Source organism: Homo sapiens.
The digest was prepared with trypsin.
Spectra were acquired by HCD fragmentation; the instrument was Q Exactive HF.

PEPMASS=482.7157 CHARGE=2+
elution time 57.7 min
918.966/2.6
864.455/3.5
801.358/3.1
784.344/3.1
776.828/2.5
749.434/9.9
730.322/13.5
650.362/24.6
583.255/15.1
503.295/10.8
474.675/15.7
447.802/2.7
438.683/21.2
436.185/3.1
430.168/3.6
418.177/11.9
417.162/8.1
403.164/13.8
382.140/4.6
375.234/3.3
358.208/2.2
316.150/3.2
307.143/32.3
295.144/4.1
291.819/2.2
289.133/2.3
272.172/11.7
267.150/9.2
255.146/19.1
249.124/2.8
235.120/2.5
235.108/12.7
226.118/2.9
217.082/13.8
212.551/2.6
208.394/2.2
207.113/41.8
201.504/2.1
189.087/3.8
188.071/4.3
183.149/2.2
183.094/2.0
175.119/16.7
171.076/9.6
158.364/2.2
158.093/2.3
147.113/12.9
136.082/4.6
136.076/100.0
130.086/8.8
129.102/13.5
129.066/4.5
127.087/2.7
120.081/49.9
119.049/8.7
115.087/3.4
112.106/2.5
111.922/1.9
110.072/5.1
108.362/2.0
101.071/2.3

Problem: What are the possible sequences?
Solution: YAFFEC(+57.02)K 99%

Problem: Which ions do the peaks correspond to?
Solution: 120.081: imm(F); 129.102: y1-H2O; 130.086: y1-NH3; 136.076: imm(Y); 147.113: y1; 207.113: a2; 235.108: b2; 267.150: internal FF-CO; 289.133: y2-H2O; 295.144: internal FF; 307.143: y2; 418.177: y3-H2O; 436.185: y3; 583.255: y4; 730.322: y5; 801.358: y6
Likely interfering peptide: TDVFQSLR (2+, m/z 483.26): 175.119: y1; 217.082: b2; 316.150: b3; 375.234: y3; 503.295: y4; 650.362: y5; 749.434: y6; 864.455: y7